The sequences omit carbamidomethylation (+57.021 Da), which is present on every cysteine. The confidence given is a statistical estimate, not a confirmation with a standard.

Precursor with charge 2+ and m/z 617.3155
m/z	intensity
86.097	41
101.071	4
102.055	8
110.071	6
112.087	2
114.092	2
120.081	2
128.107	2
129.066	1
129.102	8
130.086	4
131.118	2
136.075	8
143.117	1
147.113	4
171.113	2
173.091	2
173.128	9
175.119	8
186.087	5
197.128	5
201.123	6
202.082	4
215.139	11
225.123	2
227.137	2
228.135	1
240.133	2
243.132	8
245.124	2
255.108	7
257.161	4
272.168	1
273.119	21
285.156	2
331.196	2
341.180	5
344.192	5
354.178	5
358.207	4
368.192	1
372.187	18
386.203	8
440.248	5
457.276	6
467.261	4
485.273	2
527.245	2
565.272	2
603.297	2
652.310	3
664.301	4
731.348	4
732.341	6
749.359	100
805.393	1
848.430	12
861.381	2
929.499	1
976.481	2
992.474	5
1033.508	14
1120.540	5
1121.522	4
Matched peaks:
  175.119 y1
  565.272 y5
  652.310 y6
  749.359 y7
  848.430 y8
  976.481 y10
  1033.508 y11
  1120.540 y12
  201.123 b2
  386.203 b5
  485.273 b6
  731.348 y7-18
  240.133 b3-18
  368.192 b5-18
  467.261 b6-18
  173.128 a2
  358.207 a5
  457.276 a6
  101.071 int(GA-28)
  129.066 int(GA)
  143.117 int(AV-28)
  171.113 int(AV)
  186.087 int(GGA)
  197.128 int(VP)
  202.082 int(SGG)
  228.135 int(GAV)
  273.119 int(SGGA)
  285.156 int(GGAV)
  86.097 L/I immonium
  112.087 R-17 immonium
Candidates, best first: {"LSGGAVPSASMTR": 0.99}
Calculated mass: 1232.6183 Da
Precursor error: -1.5 ppm
Intensity explained: 65%
Bond coverage: 8 of 12
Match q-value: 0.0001
Species: Mus musculus
Precursor neutral mass: 1232.616 Da

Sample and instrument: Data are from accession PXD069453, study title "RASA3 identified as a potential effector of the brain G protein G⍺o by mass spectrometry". Source organism: Mus musculus. The sample: material: whole brain lysate immunoprecipitate; treatment: anti-Gαo IP, GTPγS; dose: 100 µM nucleotide; extract: gel plug in-gel tryptic digest. Cleaved with trypsin. Instrument | Q Exactive Plus.